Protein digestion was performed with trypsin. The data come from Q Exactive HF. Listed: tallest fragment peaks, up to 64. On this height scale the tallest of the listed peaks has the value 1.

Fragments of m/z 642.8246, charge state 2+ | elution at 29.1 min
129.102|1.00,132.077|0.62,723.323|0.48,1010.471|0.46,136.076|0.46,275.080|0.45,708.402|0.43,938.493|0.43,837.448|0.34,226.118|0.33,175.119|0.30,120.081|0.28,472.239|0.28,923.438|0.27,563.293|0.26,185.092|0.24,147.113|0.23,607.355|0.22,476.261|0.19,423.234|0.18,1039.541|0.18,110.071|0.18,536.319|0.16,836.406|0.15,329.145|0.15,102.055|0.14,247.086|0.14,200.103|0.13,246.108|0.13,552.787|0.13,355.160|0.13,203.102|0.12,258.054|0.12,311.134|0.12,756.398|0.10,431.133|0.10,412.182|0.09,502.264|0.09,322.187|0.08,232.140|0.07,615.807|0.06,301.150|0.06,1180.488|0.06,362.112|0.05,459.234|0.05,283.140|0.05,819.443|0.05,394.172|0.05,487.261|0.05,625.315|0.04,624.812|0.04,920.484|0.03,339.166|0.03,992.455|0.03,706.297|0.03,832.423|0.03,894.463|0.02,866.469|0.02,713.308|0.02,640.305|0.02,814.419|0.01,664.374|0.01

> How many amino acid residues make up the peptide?
Residues: 12.

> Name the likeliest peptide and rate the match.
SGTTTETALTFR
How sure: 99%

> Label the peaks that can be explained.
175.119 = y1 | 322.187 = y2 | 423.234 = y3 | 536.319 = y4 | 607.355 = y5 | 708.402 = y6 | 837.448 = y7 | 938.493 = y8 | 1039.541 = y9 | 246.108 = b3 | 920.484 = y8-H2O | 329.145 = b4-H2O | 102.055 = E immonium | 120.081 = F immonium

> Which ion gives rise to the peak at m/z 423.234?
mz=423.234; ion=y3; description=the last 3 residues (TFR), charge 1+

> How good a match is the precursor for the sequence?
Calculated m/z 642.8251 implies an error of -0.9 ppm.

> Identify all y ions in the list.
y1, y2, y3, y4, y5, y6, y7, y8 and y9.